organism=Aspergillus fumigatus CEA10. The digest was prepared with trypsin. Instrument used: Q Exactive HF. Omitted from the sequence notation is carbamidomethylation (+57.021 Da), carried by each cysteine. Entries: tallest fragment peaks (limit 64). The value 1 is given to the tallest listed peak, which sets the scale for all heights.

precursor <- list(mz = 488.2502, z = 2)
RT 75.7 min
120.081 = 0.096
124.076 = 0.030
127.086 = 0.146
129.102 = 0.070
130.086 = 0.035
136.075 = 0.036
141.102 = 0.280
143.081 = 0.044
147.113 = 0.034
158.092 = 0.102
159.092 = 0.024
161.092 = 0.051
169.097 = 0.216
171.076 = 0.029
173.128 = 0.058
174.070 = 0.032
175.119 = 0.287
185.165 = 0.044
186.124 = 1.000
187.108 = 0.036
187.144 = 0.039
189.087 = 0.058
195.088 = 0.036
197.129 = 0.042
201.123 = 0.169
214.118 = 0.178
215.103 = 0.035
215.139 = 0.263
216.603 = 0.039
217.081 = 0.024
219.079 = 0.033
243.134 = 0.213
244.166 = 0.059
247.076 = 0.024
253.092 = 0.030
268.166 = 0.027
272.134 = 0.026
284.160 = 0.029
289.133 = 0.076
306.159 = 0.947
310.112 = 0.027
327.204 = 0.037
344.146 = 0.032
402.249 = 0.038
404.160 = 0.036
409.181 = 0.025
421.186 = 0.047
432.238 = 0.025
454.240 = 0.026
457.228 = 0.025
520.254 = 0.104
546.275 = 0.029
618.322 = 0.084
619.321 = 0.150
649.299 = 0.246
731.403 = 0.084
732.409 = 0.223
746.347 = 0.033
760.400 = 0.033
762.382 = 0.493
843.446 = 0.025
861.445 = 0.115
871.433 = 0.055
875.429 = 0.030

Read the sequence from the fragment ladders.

Neutral precursor mass: 974.486 Da, from m/z 488.2502 at charge 2+.

Beginning at water plus a proton (19.018), read the y ions from the C-terminus:
y1 175.119: +156.101 = R
y2 306.159: +131.040 = M
y3 421.186: +115.027 = D
y4 520.254: +99.068 = V
y5 649.299: +129.045 = E
y6 762.382: +113.083 = L/I
y7 861.445: +99.063 = V
Interval from the last y ion to the full peptide (MH+): 114.05 = N

Series: b; read from: N-terminus; start: a proton (1.007):
b2 214.118: +213.111 = tentatively G + R, or N + V, order unknown
b3 327.204: +113.086 = L/I

NVLEVDMR is the matched peptide, and its calculated mass is 974.486 Da. The mass differences alone cannot distinguish L from I.

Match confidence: confident
Assignments:
- y(1) +R, 175.119
- y(2) +M, 306.159
- y(3) +D, 421.186
- y(4) +V, 520.254
- y(5) +E, 649.299
- y(6) +L, 762.382
- y(7) +V, 861.445
- b(2) +NV, 214.118
- b(3) +L, 327.204
- y(1)-NH3, 158.092
- y(2)-NH3, 289.133
- y(3)-NH3, 404.160
- y(7)-H2O, 843.446
- a(2), 186.124
- int VD-CO, 187.108
- int VD, 215.103
- int LE-CO, 215.139
- int DM-CO, 219.079
- int LE, 243.134
- int DM, 247.076
- int EVD, 344.146
- int LEVD, 457.228